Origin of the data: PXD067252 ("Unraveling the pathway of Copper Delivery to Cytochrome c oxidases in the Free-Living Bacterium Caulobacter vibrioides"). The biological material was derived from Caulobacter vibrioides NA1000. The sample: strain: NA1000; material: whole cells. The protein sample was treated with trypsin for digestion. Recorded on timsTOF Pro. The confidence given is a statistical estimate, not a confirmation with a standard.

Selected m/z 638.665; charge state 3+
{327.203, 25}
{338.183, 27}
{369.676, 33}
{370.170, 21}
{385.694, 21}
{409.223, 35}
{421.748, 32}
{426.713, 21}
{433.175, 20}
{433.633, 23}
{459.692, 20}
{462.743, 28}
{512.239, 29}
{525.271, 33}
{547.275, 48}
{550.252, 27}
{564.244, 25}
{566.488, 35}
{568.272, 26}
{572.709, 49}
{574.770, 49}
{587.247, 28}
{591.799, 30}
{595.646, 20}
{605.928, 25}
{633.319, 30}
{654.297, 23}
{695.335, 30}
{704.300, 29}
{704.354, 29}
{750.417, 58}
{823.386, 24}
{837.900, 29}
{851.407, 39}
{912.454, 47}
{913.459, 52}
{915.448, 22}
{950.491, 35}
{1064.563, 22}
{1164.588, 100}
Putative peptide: MRHSPELIEALEVAYR (prob. 0.99)
Elemental formula: C84H136N24O25S; Bond coverage: 8 of 15; Protein match: Uncharacterized protein (CCNA_00259, A0A0H3C362); Location: 1-16; Order taken from the database: M1-S4, P5-E6, L11-V13, Y15-R16
Fragment matches: 338.183 (y2); 409.223 (y3); 750.417 (y6); 950.491 (y8); 512.239 (b4); 369.676 (b6++); 851.407 (b7); 547.275 (b9++); 1164.588 (b10); 695.335 (b12-NH3++)